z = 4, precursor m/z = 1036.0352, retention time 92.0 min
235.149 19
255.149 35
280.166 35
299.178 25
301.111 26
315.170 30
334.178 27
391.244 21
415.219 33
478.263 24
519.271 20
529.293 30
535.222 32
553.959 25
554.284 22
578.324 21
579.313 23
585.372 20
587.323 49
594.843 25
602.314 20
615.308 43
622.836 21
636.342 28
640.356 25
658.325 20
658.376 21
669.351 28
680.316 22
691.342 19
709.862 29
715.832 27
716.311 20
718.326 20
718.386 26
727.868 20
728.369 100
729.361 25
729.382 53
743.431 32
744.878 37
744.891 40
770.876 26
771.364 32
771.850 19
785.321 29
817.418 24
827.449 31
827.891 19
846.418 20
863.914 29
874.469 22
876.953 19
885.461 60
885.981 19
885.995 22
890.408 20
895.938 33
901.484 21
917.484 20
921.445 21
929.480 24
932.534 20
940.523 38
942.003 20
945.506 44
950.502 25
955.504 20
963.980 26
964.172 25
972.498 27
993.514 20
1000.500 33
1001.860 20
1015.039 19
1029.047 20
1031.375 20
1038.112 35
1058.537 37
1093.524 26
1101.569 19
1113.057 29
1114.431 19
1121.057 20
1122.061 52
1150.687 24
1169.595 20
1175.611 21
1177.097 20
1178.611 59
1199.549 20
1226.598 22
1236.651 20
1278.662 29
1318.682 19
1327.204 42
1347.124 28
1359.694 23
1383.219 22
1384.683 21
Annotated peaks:
728.369 → y6
885.461 → y16 2+
1122.061 → y20 2+
1178.611 → y21 2+
1278.662 → y23 2+
1327.204 → y24 2+
334.178 → b3
827.449 → b8
940.523 → b9
744.878 → b14 2+
876.953 → y16-NH3 2+
1113.057 → y20-H2O 2+
1169.595 → y21-H2O 2+
1318.682 → y24-NH3 2+
235.149 → a2
415.219 → SEVV internal
Best hit: VYALATHALFTNDAPSLIEESQISEVVVTNTVPHEFAK 60%

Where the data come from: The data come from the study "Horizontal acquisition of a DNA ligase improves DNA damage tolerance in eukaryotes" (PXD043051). The sample analysed here came from Adineta vaga. The sample: material: whole animal soluble protein extract. Proteolytic enzyme: trypsin. Data were collected on timsTOF Pro.